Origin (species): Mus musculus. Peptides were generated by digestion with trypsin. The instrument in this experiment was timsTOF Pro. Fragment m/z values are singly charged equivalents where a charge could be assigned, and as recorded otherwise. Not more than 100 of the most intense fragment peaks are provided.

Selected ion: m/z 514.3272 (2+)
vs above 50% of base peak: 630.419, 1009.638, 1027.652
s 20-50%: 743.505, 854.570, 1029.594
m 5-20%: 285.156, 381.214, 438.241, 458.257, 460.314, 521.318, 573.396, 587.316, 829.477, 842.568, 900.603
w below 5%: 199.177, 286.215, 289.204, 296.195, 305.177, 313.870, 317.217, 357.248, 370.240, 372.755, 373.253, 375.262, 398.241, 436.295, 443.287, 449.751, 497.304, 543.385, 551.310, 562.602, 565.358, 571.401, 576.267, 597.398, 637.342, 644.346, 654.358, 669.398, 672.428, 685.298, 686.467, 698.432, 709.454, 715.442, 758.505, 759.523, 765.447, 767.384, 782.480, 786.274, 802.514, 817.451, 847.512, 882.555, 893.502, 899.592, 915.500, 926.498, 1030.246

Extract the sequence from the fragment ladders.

Precursor (2+) at m/z 514.3272: neutral mass 1026.640 Da.

y ions in order from the C-terminus, measured from water plus a proton (19.018):
y(n) 460.314: +441.296 = a gap, not read here
y(n) 573.396: +113.082 = L/I
y(n) 630.419: +57.023 = G
y(n) 743.505: +113.086 = L/I
y(n) 842.568: +99.063 = V
y(n) 899.592: +57.024 = G
Step from the final y ion to the whole peptide (MH+): 128.06 = Q

Reading from the N-terminal end, the b series starts at a proton (1.007):
b(n) 285.156: +284.149 = possibly Q + R (order not shown)
b(n) 398.241: +113.085 = L/I
b(n) 782.480: +384.239 = a gap, not read here
Step from the final b ion to the whole peptide (MH+ - H2O): 227.16 = possibly A + R, or K + V (order not shown)

b 782.480 plus y 460.314 differs from the neutral mass plus two protons by 214.14 = possibly L/I + T (order not shown)

That gives QGVLGL<214.14><227.16>; these steps do not settle the rest. L = Leu or Ile.

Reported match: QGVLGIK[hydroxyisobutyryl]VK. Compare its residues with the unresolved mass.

Gap 214.14 -> K[hydroxyisobutyryl] (214.132)
Gap 227.16 -> VK (227.163)
Total: 1026.644 Da calculated, 1026.640 Da from the precursor.

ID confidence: fairly high
Fragment ions: 460.314 = y3, 573.396 = y4, 630.419 = y5, 743.505 = y6, 842.568 = y7, 899.592 = y8, 285.156 = b3, 398.241 = b4, 782.480 = b7, 443.287 = y3-NH3, 381.214 = b4-NH3, 765.447 = b7-NH3, 1027.652 = parent